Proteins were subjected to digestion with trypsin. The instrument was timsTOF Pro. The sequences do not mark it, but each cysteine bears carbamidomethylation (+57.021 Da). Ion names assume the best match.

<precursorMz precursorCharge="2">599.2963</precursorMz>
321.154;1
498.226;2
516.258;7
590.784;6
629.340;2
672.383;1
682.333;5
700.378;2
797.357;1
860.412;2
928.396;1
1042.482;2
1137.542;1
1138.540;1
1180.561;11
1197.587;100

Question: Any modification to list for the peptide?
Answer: Negative.

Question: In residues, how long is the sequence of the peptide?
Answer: The peptide is 9 residues long.

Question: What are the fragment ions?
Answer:
682.333: y5
797.357: y6
928.396: y7
516.258: b4
629.340: b5
700.378: b6
860.412: b7
321.154: y2-NH3
672.383: a6
590.784: prec-NH3++
1197.587: prec

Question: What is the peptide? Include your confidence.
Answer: RLMDLACYR 0.99